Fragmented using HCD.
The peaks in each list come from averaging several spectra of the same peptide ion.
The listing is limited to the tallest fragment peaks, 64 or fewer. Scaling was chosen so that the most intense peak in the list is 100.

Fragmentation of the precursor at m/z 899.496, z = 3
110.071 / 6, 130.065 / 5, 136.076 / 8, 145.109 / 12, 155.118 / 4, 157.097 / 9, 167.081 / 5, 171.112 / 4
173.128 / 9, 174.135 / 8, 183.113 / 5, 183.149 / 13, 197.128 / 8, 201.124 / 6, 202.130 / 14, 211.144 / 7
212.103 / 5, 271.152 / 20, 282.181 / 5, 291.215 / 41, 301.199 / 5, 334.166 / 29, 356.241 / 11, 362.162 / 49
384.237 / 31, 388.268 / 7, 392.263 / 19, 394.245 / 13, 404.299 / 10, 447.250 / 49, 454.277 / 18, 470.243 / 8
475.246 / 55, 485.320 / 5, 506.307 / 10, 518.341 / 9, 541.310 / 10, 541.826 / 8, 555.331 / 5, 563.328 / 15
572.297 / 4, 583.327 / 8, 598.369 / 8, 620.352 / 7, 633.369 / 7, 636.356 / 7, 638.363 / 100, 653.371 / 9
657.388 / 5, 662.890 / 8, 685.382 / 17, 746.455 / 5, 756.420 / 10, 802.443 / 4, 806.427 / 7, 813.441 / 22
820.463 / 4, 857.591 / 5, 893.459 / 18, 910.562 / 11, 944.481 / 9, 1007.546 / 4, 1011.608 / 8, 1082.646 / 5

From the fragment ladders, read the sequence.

The precursor is at m/z 899.496, its charge is 3+, and its neutral mass is 2695.466 Da.

y ions in order from the C-terminus, measured from water plus a proton (19.018):
y1 291.215: +272.197 = K(+144.10)
y2 454.277: +163.062 = Y
y3 541.310: +87.033 = S
y4 638.363: +97.053 = P
y5 910.562: +272.199 = K(+144.10)
y6 1011.608: +101.046 = T
y7 1082.646: +71.038 = A
Delta mass, final y ion to intact peptide (MH+): 1613.83 = an unresolved gap

The b ladder begins at 1.007 (a proton) and is read from the N-terminus:
b1 202.130: +201.123 = G with the terminal +144.10
b(n) 362.162: +160.032 = perhaps C + G (order unknown)
b(n) 475.246: +113.084 = L/I
b(n) 572.297: +97.051 = P
b(n) 685.382: +113.085 = L/I
b(n) 756.420: +71.038 = A
b(n) 813.441: +57.021 = G
b(n) 944.481: +131.040 = M

Across the two ladders, b 944.481 to the complement of y 1082.646: 670.35 = an unresolved gap

Reading, N- to C-terminus: [iTRAQ4plex]-G{160.032}LPLAGM{670.35}ATK[iTRAQ4plex]PSYK[iTRAQ4plex] (unresolved stretches are given as masses). L stands for leucine or isoleucine, which have the same mass.

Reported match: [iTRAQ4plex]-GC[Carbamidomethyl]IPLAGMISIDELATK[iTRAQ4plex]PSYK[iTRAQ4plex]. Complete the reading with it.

C[Carbamidomethyl] accounts for the 160.032 gap (calc. 160.031).
ISIDEL accounts for the 670.35 gap (calc. 670.354).
The whole peptide comes to 2695.465 Da, against 2695.466 measured.

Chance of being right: 0.99
Ion assignments:
638.363 y4
475.246 b3
362.162 b2
447.250 a3
291.215 y1
334.166 a2
813.441 b7
454.277 y2
685.382 b5
202.130 b1
183.149 IP-CO internal
145.109 cleaved tag
910.562 y5
506.307 y6²⁺
756.420 b6
541.310 y3
944.481 b8
173.128 IS-CO internal
470.243 PLAGM internal
174.135 a1
541.826 y7²⁺
583.327 PLAGMI internal
136.076 Imm-Y
662.890 y9²⁺
598.369 y8²⁺
1011.608 y6
211.144 IP internal
620.352 y4-H2O
201.124 IS internal
1082.646 y7
282.181 PLA internal
183.113 IS-H2O internal
657.388 a5
820.463 y12²⁺
572.297 b4